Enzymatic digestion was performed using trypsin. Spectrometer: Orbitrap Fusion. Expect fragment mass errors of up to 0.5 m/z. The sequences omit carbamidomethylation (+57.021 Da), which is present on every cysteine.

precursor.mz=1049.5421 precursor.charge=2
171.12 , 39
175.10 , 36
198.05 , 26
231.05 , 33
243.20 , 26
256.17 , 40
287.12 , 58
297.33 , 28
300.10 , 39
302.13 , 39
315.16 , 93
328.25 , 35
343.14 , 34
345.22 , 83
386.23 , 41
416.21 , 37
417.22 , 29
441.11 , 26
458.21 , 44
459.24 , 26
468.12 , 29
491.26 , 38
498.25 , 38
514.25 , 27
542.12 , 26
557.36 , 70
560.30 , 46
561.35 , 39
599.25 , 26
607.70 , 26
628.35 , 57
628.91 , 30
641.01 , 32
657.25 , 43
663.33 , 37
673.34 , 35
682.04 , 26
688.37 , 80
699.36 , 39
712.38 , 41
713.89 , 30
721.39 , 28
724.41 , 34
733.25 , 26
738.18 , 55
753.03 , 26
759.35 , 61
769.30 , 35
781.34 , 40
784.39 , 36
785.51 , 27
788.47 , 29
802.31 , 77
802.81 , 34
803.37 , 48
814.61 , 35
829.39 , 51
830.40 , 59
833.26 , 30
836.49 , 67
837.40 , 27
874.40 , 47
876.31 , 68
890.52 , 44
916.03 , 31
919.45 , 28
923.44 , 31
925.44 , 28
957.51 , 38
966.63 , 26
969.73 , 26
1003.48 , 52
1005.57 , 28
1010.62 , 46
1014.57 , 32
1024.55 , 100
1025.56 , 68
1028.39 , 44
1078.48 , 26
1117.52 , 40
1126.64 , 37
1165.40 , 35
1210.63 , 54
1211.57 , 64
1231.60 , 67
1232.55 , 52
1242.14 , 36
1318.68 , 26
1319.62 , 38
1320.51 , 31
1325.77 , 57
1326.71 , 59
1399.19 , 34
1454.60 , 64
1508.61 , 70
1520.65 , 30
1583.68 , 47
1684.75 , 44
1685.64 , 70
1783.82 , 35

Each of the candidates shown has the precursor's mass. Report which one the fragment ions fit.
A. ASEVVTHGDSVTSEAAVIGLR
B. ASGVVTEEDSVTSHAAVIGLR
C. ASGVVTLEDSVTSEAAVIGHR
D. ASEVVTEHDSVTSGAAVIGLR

B, namely ASGVVTEEDSVTSHAAVIGLR. Looking at matched b and y ions, we get 10 for A, 18 for B, 6 for C and 7 for D.

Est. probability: 99%
Identified fragments:
- 175.10: y1
- 345.22: y3
- 458.21: y4
- 557.36: y5
- 628.35: y6
- 699.36: y7
- 836.49: y8
- 923.44: y9
- 1024.55: y10
- 1210.63: y12
- 1325.77: y13
- 663.33: y13++
- 1454.60: y14
- 1583.68: y15
- 1684.75: y16
- 1783.82: y17
- 315.16: b4
- 198.05: b3-H2O
- 837.40: y8 iso1
- 1025.56: y10 iso1
- 1326.71: y13 iso1